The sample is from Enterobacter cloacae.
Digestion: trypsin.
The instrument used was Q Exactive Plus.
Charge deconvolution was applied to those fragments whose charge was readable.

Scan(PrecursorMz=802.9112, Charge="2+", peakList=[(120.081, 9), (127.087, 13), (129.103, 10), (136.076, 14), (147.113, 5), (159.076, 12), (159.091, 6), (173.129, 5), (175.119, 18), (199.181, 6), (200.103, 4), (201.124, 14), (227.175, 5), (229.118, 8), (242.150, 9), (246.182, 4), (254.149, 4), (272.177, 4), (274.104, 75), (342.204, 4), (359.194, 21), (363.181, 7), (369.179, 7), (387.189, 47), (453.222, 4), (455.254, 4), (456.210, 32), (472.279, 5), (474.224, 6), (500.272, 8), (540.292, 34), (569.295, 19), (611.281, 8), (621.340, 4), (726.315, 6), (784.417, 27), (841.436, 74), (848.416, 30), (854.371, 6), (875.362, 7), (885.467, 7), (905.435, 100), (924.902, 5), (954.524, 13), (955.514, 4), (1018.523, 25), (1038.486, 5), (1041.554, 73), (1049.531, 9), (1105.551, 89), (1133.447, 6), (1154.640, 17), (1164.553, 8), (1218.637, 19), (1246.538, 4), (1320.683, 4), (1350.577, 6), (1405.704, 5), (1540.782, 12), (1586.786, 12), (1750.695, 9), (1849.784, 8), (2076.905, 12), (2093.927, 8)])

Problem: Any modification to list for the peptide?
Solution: Modified: yes (oxidation on M10).

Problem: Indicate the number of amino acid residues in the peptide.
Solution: Residues: 15.

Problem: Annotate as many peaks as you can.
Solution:
mz,ion
175.119,y1
363.181,y3
848.416,y7
905.435,y8
453.222,y8++
1018.523,y9
1105.551,y10
1218.637,y11
159.076,b2
274.104,b3
387.189,b4
500.272,b5
784.417,y7-CH4SO
841.436,y8-CH4SO
954.524,y9-CH4SO
1041.554,y10-CH4SO
1154.640,y11-CH4SO
369.179,b4-H2O
569.295,b6-H2O
359.194,a4
472.279,a5
173.129,int IS-CO
199.181,int LI-CO
201.124,int IS
227.175,int LI
229.118,int DL
242.150,int LQ
342.204,int DLI

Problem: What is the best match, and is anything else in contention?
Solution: SADLISIGPM[Oxidation]LQGMR
P(correct): 95%

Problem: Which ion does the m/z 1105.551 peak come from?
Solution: At m/z 1105.551: y10, corresponding to the last 10 residues (SIGPMLQGMR), charge 1+.

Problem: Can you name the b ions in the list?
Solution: b2, b3, b4 and b5.